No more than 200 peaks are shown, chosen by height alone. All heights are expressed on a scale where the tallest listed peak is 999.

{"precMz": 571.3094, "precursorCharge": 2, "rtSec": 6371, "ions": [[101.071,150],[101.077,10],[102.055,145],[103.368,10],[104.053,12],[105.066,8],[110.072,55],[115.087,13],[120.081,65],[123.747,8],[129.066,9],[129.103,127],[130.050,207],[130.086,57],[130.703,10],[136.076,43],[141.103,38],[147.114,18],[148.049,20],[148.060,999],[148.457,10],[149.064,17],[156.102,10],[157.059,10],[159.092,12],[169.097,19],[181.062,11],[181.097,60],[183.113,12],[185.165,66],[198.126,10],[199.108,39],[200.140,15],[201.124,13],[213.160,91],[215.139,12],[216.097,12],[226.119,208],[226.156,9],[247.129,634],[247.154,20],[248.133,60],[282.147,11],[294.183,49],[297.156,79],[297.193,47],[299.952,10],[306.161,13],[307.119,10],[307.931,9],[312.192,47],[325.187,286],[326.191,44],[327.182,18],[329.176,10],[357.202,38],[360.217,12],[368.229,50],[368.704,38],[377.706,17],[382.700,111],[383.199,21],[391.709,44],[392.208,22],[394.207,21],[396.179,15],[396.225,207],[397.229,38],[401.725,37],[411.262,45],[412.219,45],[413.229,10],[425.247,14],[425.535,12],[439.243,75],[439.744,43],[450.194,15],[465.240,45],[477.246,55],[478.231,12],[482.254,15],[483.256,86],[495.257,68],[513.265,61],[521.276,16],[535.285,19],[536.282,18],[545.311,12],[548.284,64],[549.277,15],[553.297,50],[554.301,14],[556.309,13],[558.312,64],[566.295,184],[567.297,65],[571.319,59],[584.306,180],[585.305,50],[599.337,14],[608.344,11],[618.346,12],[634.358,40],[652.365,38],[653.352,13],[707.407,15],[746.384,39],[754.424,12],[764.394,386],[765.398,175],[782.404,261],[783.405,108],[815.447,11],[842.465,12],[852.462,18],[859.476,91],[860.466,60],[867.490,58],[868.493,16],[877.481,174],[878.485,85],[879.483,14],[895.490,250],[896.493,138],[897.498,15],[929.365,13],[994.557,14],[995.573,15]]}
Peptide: APQVSTPTLVE
Posterior probability: 0.98
Other possibilities: none in contention
Monoisotopic mass: 1140.6027 Da | Mass error: +1.4 ppm | Share of listed intensity explained: 75% | Bonds covered: 8 of 10 | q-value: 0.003 | Measured neutral mass: 1140.604 Da
Annotation: 101.071 -> Imm-Q, 102.055 -> Imm-E, 130.050 -> y1-H2O, 141.103 -> a2, 148.060 -> y1, 149.064 -> y1+i, 169.097 -> b2, 181.097 -> internal TP-H2O, 185.165 -> internal LV-CO, 198.126 -> internal PQ-CO, 199.108 -> internal TP, 213.160 -> internal LV, 215.139 -> internal TL, 226.119 -> internal PQ, 247.129 -> y2, 248.133 -> y2+i, 294.183 -> internal PTL-H2O, 297.156 -> b3, 312.192 -> internal PTL, 325.187 -> internal PQV, 326.191 -> internal PQV+i, 360.217 -> y3, 368.229 -> a4, 396.225 -> b4, 397.229 -> b4+i, 411.262 -> internal PTLV, 412.219 -> internal PQVS, 465.240 -> b5-H2O, 483.256 -> b5, 513.265 -> internal PQVST, 556.309 -> a6, 558.312 -> y5, 566.295 -> b6-H2O, 567.297 -> b6-H2O+i, 584.306 -> b6, 585.305 -> b6+i, 746.384 -> y7, 764.394 -> b8-H2O, 765.398 -> b8-H2O+i, 782.404 -> b8, 783.405 -> b8+i, 867.490 -> a9, 868.493 -> a9+i, 877.481 -> b9-H2O, 878.485 -> b9-H2O+i, 879.483 -> b9-H2O+2i, 895.490 -> b9, 896.493 -> b9+i, 897.498 -> b9+2i, 994.557 -> b10

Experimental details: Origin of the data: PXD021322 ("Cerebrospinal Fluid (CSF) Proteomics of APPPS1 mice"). The origin of the sample is Mus musculus. The sample: material: cerebrospinal fluid; time: adult. Protease: trypsin. Acquisition: HCD on Q Exactive.